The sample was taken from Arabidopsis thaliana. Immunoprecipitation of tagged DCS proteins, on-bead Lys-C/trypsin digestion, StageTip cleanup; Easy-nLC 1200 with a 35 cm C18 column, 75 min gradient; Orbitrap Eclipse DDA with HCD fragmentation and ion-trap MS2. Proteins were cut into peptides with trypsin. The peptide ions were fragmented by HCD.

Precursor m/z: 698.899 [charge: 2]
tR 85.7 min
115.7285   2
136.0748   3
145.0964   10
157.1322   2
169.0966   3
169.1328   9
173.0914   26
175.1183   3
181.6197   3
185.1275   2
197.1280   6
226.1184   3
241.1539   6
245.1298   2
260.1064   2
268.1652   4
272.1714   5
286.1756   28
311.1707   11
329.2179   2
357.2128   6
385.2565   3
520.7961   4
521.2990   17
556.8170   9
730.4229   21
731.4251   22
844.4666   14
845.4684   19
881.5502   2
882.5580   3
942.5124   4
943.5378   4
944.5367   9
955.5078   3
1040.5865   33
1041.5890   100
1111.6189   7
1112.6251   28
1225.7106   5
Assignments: [(175.1183, "y(1) +R"), (272.1714, "y(2) +P"), (385.2565, "y(3) +L"), (730.4229, "y(6) +PTF"), (844.4666, "y(7) +N"), (943.5378, "y(8) +V"), (1040.5865, "y(9) +P"), (520.7961, "y(9)^2"), (1111.6189, "y(10) +A"), (173.0914, "b(2) +TA"), (286.1756, "b(3) +I"), (357.2128, "b(4) +A"), (268.1652, "b(3)-H2O"), (145.0964, "a(2)"), (329.2179, "a(4)"), (311.1707, "internal-PVN")]
Possible peptides:
#1 TAIAPVNPTFLPR (0.99)
PTMs: none
Calculated mass: 1395.7874 Da
Explained intensity: 40%
Bond coverage: 9 of 12
Neutral mass: 1395.783 Da
Stretches of unproven order: T1-A2, P8-F10